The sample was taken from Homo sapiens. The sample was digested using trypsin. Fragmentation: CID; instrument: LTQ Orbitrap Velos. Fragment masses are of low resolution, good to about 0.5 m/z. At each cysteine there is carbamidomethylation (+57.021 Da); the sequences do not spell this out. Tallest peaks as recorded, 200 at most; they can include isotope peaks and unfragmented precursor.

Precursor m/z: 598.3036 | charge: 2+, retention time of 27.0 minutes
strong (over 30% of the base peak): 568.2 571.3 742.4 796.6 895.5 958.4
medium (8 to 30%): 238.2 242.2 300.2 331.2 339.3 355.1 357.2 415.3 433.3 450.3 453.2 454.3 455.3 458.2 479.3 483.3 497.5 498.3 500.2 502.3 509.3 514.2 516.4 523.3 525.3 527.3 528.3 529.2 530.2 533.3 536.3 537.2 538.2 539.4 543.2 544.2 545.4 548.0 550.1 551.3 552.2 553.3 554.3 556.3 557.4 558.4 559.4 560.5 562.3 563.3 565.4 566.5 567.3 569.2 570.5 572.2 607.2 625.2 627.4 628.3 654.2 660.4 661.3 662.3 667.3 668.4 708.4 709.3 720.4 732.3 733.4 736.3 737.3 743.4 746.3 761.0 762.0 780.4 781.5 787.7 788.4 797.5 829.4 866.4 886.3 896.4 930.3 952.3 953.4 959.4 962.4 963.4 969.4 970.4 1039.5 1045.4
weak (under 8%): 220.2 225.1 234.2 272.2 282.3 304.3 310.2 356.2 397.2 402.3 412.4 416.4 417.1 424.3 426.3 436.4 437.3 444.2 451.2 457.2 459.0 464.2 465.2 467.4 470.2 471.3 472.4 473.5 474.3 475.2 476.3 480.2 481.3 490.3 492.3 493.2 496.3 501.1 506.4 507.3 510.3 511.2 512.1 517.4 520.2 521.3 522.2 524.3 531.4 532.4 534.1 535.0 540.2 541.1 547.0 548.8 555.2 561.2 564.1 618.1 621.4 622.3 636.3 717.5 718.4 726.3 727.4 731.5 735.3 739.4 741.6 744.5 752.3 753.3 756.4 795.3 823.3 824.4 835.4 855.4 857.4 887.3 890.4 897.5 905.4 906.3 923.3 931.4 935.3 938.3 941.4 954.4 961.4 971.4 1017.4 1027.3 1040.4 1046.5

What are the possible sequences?
#1 R[Label:13C(6)]FPGYDSESK[Label:2H(4)] [0.99]

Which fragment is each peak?
238.2 (y_2); 310.2 (b_2); 454.3 (y_4); 464.2 (b_4); 551.3 (y_5-18); 627.4 (b_5); 628.3 (b_5 isotope); 732.3 (y_6); 742.4 (b_6); 743.4 (b_6 isotope); 829.4 (b_7); 886.3 (y_8); 887.3 (y_8 isotope); 941.4 (b_8-17); 958.4 (b_8); 959.4 (b_8 isotope)

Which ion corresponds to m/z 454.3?
The peak at m/z 454.3 is y_4: the last 4 residues (SESK), charge 1+.

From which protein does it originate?
Large ribosomal subunit protein uL18 (RPL5, P46777), residues 179 to 188.

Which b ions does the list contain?
b2, b4, b5, b6, b7 and b8.

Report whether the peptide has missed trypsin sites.
None were missed.